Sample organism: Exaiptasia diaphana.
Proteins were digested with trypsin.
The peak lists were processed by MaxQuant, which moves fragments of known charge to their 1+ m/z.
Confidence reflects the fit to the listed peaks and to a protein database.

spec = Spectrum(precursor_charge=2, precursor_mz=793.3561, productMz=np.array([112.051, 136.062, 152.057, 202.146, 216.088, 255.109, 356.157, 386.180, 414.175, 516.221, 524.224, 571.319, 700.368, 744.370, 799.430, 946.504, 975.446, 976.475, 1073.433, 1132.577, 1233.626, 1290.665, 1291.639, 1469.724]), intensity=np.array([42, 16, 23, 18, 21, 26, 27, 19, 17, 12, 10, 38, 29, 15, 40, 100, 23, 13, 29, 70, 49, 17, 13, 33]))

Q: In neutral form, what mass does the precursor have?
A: Result 1584.698 Da; calc: (m/z − 1.00728) × 2.

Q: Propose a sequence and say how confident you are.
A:
1. S[+79.9663]QGTWFVEGPLER (prob. 0.99)

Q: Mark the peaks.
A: b3-98 (255.109) | b4-98 (356.157) | y5 (571.319) | y6 (700.368) | parent-98^2 (744.370) | y7 (799.430) | y8 (946.504) | y9 (1132.577) | y10 (1233.626)

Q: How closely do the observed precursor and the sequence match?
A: The theoretical value, m/z 793.3560, yields a relative error of +0.2 ppm.

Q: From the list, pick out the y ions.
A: y5, y6, y7, y8, y9 and y10.

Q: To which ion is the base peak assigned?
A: The peak at m/z 946.504 is y8: the last 8 residues (FVEGPLER), charge 1+.